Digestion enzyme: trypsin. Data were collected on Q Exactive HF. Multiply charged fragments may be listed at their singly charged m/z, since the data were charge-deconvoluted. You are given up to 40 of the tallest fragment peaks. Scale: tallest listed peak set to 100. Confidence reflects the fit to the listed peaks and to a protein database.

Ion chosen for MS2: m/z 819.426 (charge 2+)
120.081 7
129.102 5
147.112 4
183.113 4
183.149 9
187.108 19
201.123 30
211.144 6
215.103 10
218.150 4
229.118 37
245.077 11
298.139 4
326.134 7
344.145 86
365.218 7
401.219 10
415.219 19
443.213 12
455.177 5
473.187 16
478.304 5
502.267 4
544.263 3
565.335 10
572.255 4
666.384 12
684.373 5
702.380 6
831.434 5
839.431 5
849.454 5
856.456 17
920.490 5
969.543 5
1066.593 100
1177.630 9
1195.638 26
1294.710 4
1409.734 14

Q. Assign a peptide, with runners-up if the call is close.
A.
1. VEDVEPIW[Trp->Kynurenin]TSLFAK | 90%

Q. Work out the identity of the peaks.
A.
ion	m/z
immonium F	120.081
y1-18	129.102
y1	147.112
internal-PI-28	183.149
internal-DV-28	187.108
a2	201.123
internal-PI	211.144
internal-DV	215.103
y2	218.150
b2	229.118
internal-ED	245.077
b3-18	326.134
b3	344.145
y3	365.218
internal-PIW[Trp->Kynurenin]	401.219
a4	415.219
b4	443.213
internal-EDVE	473.187
y4	478.304
internal-PIW[Trp->Kynurenin]T	502.267
a5	544.263
y5	565.335
b5	572.255
y6	666.384
internal-PIW[Trp->Kynurenin]TSL	702.380
y7-17	839.431
y7	856.456
y8	969.543
y9	1066.593
y10-18	1177.630
y10	1195.638
y11	1294.710
y12	1409.734

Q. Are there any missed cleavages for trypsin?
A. Missed cleavages: none.